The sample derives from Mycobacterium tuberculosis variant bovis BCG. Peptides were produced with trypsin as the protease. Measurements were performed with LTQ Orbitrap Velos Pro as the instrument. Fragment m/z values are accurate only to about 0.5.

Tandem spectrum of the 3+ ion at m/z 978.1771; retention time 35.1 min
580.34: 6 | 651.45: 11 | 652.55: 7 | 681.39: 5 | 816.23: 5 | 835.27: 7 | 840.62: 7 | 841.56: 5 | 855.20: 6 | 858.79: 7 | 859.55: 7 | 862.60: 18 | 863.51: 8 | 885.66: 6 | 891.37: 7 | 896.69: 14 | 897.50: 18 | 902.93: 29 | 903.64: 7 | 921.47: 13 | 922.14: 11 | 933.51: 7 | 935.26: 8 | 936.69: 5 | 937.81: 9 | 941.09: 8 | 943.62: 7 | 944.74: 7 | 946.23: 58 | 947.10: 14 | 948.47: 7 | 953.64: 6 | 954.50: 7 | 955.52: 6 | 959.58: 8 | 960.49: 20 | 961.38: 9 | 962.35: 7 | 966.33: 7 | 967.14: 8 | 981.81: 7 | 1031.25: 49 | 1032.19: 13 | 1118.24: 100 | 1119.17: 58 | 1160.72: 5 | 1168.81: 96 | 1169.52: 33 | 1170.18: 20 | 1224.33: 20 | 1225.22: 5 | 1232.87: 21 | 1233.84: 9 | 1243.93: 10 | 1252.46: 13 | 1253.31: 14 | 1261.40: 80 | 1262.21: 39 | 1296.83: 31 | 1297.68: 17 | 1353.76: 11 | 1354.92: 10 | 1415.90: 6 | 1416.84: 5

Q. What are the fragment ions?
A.
mz,ion
897.50,y16^2
946.23,y17^2
981.81,y18^2
1031.25,y19^2
1118.24,y20^2
1168.81,y21^2
1261.40,y23^2
1296.83,y24^2
1353.76,y25^2
902.93,y25^3
1243.93,b23^2
580.34,b6-NH3
681.39,b7-NH3
954.50,b9-NH3
1232.87,y22^2 or y11

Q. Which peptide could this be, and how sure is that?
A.
  LLNAGQTC[+71.0371]VAPDYVLADATVRDELVSK, probability 90%

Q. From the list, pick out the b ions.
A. b23.

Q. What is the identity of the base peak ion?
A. Peak m/z 1118.24 -> y20^2: the last 20 residues (CVAPDYVLADATVRDELVSK), charge 2+.

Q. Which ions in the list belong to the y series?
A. y16, y17, y18, y19, y20, y21, y23, y24 and y25.

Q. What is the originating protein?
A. Aldehyde dehydrogenase (calB, A0A0U0QLZ5), residues 281 to 307; the same sequence is also encoded elsewhere (other genes: 2).